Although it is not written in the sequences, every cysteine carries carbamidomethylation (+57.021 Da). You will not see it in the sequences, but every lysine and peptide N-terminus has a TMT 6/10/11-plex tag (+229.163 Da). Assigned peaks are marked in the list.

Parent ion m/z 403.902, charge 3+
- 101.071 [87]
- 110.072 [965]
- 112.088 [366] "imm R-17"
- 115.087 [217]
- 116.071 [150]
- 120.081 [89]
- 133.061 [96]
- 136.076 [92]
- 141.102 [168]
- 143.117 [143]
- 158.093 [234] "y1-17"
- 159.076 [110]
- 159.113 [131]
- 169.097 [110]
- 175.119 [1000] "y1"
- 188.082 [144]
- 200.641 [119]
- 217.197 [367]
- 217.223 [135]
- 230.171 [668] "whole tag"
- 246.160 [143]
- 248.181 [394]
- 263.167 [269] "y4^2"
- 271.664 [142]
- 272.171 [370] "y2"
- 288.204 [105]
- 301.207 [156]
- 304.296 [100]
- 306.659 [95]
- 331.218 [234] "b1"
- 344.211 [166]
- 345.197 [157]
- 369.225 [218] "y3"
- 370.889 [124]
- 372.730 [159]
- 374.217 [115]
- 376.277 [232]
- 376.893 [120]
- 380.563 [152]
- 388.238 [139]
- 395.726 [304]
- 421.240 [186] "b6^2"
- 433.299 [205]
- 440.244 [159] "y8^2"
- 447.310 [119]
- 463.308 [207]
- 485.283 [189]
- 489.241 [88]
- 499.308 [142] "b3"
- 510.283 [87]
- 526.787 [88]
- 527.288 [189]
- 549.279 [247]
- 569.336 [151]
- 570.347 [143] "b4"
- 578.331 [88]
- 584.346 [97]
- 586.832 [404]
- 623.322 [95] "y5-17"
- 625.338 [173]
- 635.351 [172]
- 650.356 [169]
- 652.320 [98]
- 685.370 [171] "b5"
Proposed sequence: TPAADRPPR
Match confidence: almost certain, 99%
Lower-ranked matches: none found
Modified residues: only the fixed ones
Molecular formula: C49[13C]4H89N16[15N]O15
Explained intensity: 33%
Bond coverage: 7 of 8
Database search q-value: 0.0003
Species: Rattus norvegicus

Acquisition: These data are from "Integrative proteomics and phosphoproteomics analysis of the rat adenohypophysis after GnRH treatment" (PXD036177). The sample was sourced from Rattus norvegicus. Experimental condition: material: adenohypophysis; multiplexed conditions: negative control and GnRH (gonadorelin) treated. Proteins were cut into peptides with trypsin. The instrument in this experiment was Q Exactive HF; ions were fragmented by HCD.